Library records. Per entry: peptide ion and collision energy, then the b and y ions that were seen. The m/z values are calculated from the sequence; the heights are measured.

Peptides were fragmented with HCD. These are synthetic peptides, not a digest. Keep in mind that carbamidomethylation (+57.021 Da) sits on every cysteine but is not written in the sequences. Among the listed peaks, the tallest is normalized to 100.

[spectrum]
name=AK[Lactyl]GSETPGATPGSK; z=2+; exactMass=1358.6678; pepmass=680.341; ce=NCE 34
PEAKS
(147.113 76) = y1
(234.145 100) = y2
(272.160 23) = b2
(291.166 4) = y3
(329.182 15) = b3
(388.219 44) = y4
(489.267 6) = y5
(516.254 4) = y11^2+
(714.378 18) = y8
(815.426 4) = y9
(944.468 4) = y10
(1031.500 3) = y11
(1088.522 4) = y12

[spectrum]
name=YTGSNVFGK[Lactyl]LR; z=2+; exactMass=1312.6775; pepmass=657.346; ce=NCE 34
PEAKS
(175.119 24) = y1
(265.118 17) = b2
(288.203 10) = y2
(322.140 2) = b3
(488.319 5) = y3
(523.215 3) = b5
(545.341 43) = y4
(622.283 3) = b6
(692.409 100) = y5
(791.477 27) = y6
(905.520 24) = y7
(992.552 17) = y8
(1049.574 86) = y9
(1150.621 20) = y10

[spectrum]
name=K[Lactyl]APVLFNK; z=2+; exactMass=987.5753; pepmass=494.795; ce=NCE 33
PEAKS
(147.113 10) = y1
(261.156 21) = y2
(261.158 21) = y4^2+
(272.160 23) = b2
(359.218 22) = y6^2+
(369.213 3) = b3
(394.737 1) = y7^2+
(408.224 30) = y3
(468.282 2) = b4
(521.308 35) = y4
(581.366 2) = b5
(620.377 10) = y5
(717.429 100) = y6
(788.466 12) = y7

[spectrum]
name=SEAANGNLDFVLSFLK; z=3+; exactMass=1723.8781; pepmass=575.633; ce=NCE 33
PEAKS
(147.113 27) = y1
(217.082 62) = b2
(260.197 29) = y2
(288.119 37) = b3
(304.194 1) = y5^2+
(359.156 15) = b4
(407.265 25) = y3
(473.199 7) = b5
(494.297 59) = y4
(530.221 9) = b6
(607.381 100) = y5
(644.263 13) = b7
(706.450 52) = y6
(757.348 6) = b8
(853.518 48) = y7
(872.374 10) = b9
(968.545 41) = y8
(1019.443 3) = b10
(1081.629 8) = y9
(1252.694 1) = y11

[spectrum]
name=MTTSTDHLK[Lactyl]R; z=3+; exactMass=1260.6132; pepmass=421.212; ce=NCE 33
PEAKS
(175.119 96) = y1
(233.095 11) = b2
(313.193 48) = y4^2+
(370.706 23) = y5^2+
(375.235 53) = y2
(421.175 10) = b4
(421.230 36) = y6^2+
(464.746 37) = y7^2+
(488.319 73) = y3
(515.270 43) = y8^2+
(565.794 12) = y9^2+
(625.378 100) = y4
(740.405 59) = y5
(841.453 55) = y6
(928.485 60) = y7

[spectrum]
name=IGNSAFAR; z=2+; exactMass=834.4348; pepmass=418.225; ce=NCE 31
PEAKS
(171.113 45) = b2
(175.119 24) = y1
(246.156 7) = y2
(285.156 13) = b3
(333.172 31) = y6^2+
(361.683 1) = y7^2+
(372.188 1) = b4
(393.224 17) = y3
(443.225 2) = b5
(464.262 22) = y4
(551.294 26) = y5
(665.337 39) = y6
(722.358 100) = y7

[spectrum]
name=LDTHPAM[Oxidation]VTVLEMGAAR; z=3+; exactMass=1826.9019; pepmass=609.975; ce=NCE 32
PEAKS
(175.119 100) = y1
(229.118 19) = b2
(246.156 13) = y2
(317.193 7) = y3
(330.166 26) = b3
(374.215 29) = y4
(391.679 8) = b7^2+
(467.225 2) = b4
(491.737 9) = b9^2+
(505.255 47) = y5
(541.271 11) = b10^2+
(564.278 6) = b5
(634.298 43) = y6
(635.315 12) = b6
(662.334 6) = b12^2+
(681.349 4) = y13^2+
(747.382 40) = y7
(756.365 3) = b14^2+
(782.350 16) = b7
(800.403 1) = y15^2+
(846.450 34) = y8
(947.498 8) = y9
(982.466 7) = b9
(1081.535 8) = b10
(1194.619 1) = b11

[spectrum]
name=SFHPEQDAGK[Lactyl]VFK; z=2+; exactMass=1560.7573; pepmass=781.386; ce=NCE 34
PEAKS
(147.113 19) = y1
(294.181 34) = y2
(372.167 85) = b3
(393.250 11) = y3
(593.366 5) = y4
(595.806 10) = y10^2+
(598.262 6) = b5
(650.387 9) = y5
(664.336 16) = y11^2+
(721.424 21) = y6
(836.451 11) = y7
(841.348 3) = b7
(912.385 4) = b8
(964.510 13) = y8
(969.406 10) = b9
(1093.552 9) = y9
(1169.522 19) = b10
(1190.605 100) = y10
(1268.591 8) = b11

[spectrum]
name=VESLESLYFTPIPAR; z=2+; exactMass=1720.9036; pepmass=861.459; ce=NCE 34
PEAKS
(175.119 24) = y1
(229.118 39) = b2
(246.156 2) = y2
(316.150 26) = b3
(343.209 42) = y3
(401.235 5) = y7^2+
(429.234 4) = b4
(456.293 2) = y4
(553.346 53) = y5
(654.393 35) = y6
(801.462 68) = y7
(964.525 100) = y8
(1077.609 30) = y9
(1164.641 74) = y10
(1169.573 2) = b10
(1293.684 46) = y11
(1406.768 11) = y12
(1493.800 20) = y13